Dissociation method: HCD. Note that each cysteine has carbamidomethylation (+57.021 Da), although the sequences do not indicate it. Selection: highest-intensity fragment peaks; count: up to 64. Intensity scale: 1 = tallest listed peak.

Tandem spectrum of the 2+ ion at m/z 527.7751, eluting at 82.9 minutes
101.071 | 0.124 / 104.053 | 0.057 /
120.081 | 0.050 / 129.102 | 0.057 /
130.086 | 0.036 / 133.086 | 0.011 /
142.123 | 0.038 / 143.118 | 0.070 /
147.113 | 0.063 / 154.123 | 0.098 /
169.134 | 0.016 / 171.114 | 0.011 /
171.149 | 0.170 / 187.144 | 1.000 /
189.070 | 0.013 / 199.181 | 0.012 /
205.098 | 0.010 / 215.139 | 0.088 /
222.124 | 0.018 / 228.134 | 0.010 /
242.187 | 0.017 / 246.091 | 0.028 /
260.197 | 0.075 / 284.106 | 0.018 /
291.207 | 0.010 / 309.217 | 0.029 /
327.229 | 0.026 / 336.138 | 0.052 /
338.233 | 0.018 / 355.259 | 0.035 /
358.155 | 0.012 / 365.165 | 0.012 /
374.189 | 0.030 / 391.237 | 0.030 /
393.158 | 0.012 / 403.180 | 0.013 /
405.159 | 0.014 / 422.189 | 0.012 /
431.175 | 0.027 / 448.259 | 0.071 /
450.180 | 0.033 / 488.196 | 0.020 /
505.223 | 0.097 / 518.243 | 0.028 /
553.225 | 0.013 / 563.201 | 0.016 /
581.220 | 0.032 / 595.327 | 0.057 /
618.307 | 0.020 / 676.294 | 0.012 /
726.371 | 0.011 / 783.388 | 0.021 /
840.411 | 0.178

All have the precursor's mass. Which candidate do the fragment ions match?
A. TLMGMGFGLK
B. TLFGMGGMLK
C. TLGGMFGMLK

TLGGMFGMLK, labeled C. Count of matched b and y ions: 4 for A, 6 for B and 9 for C.

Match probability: 99%
Fragment assignments:
104.053 imm(M)
120.081 imm(F)
129.102 y1-18
130.086 y1-17
143.118 internal LG-28
147.113 y1
171.114 internal LG
187.144 a2
189.070 internal GM
205.098 internal FG
215.139 b2
228.134 internal LGG
242.187 y2-18
246.091 internal GGM
260.197 y2
336.138 internal GMF
391.237 y3
393.158 internal GGMF
448.259 y4
595.327 y5
726.371 y6
783.388 y7
840.411 y8